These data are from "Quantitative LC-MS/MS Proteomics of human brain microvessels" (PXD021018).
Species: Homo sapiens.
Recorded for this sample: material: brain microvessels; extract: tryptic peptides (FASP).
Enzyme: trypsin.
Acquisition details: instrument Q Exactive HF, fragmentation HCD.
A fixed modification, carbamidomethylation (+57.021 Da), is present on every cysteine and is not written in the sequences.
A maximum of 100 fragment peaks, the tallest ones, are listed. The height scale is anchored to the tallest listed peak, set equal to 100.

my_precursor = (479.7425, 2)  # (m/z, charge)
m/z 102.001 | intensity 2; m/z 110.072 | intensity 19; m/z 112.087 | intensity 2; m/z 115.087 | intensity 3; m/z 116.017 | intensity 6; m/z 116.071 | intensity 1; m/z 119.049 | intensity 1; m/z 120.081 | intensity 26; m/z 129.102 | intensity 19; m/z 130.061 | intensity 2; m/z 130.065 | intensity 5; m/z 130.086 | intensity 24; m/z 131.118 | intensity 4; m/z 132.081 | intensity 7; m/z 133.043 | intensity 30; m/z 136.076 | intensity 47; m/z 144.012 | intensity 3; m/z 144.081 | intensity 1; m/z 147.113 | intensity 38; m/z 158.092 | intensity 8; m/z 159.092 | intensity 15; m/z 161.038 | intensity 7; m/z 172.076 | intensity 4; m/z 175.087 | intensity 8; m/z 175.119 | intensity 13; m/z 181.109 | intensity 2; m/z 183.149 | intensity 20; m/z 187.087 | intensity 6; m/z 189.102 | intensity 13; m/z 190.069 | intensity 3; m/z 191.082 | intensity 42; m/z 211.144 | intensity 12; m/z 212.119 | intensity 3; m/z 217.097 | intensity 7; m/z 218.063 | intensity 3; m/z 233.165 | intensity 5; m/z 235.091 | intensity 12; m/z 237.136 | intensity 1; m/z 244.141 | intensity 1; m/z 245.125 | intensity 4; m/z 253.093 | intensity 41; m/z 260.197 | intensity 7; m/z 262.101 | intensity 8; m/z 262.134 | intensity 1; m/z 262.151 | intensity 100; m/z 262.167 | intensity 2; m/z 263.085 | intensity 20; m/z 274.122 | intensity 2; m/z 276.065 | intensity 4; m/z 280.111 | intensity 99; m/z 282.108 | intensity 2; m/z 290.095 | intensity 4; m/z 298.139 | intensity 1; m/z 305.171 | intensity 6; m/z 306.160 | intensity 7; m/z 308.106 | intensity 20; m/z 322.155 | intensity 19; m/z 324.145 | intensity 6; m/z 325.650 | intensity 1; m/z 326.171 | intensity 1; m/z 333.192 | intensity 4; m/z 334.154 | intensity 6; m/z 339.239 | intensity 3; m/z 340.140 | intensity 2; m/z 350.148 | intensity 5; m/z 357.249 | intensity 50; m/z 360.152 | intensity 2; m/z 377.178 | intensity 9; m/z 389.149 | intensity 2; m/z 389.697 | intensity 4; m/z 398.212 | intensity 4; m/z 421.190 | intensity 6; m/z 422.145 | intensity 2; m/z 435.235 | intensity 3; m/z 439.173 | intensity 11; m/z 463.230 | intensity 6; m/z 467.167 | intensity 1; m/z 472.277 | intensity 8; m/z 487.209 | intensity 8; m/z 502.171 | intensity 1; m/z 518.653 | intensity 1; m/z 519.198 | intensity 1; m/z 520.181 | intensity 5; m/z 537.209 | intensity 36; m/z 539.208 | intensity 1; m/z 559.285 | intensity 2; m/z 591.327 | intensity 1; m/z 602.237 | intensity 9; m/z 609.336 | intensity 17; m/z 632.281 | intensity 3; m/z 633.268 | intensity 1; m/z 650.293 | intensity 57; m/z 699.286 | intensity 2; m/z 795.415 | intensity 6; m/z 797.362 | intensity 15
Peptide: YWHDPIK (confidence 0.99)
Formula: C47H63N11O11
Cleavages seen: 6 of 6
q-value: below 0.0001
From protein: Palmitoyl-protein thioesterase 1 (PPT1, P50897)
Precursor neutral mass: 957.470 Da
Peptide ends: one end was not made by the enzyme
Assignments: imm(H) (110.07); y1-H2O (129.10); y1-NH3 (130.09); imm(Y) (136.08); y1 (147.11); imm(W) (159.09); y2 (260.20); y5++ (305.17); a2 (322.16); internal-DPI (326.17); y3-H2O (339.24); b2 (350.15); y3 (357.25); y6-NH3++ (389.70); y6++ (398.21); internal-WHD (439.17); internal-HDPI (463.23); y4 (472.28); b3 (487.21); y5-H2O (591.33); b4 (602.24); y5 (609.34); b5 (699.29); y6 (795.42)